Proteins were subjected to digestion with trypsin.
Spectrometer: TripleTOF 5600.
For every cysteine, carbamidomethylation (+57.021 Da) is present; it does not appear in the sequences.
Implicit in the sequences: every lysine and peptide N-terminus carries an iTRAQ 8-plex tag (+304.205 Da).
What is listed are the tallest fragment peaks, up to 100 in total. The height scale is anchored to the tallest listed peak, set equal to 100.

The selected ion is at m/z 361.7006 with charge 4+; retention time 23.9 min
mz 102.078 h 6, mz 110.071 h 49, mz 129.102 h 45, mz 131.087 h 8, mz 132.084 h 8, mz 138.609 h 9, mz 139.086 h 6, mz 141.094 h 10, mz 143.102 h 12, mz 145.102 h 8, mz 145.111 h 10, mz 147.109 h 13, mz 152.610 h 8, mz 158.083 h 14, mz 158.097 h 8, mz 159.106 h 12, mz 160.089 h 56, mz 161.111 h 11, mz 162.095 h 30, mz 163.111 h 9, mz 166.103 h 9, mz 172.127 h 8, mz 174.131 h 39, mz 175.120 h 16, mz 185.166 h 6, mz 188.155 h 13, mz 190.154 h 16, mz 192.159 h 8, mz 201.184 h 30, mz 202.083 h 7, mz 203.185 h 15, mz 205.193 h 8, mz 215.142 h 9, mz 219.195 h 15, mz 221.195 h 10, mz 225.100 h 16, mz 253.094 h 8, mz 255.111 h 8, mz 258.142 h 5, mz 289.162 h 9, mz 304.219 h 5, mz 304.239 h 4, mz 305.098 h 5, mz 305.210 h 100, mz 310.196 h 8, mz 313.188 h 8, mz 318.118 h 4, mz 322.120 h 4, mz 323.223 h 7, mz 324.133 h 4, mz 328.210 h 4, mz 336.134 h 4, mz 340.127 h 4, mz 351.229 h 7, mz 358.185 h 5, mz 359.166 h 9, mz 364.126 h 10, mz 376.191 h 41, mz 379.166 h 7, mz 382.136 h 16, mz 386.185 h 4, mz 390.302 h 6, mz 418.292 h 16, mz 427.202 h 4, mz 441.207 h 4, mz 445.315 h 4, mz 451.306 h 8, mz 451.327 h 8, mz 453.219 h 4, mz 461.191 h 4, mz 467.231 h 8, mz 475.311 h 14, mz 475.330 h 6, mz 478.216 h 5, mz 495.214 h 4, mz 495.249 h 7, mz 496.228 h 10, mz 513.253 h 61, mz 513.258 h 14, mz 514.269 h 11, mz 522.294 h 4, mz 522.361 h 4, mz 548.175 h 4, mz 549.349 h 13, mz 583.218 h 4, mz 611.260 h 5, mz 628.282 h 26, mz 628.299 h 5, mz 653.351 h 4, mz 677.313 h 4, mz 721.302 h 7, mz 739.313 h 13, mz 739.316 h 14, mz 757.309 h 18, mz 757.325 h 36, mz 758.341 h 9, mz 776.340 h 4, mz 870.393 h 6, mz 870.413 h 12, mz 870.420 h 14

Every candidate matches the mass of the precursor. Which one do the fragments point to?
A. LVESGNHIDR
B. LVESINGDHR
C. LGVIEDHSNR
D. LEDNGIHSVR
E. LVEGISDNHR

C, LGVIEDHSNR.

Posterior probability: 0.99
Annotation: 175.12: y1; 289.16: y2; 376.19: y3; 513.25: y4; 628.28: y5; 757.33: y6; 379.17: y6++; 870.41: y7; 418.29: b1; 475.31: b2; 358.19: y3-H2O; 359.17: y3-NH3; 495.25: y4-H2O; 496.23: y4-NH3; 611.26: y5-NH3; 739.31: y6-H2O; 390.30: a1; 340.13: internal-DHS; 364.13: internal-EDH-H2O; 382.14: internal-EDH; 110.07: H immonium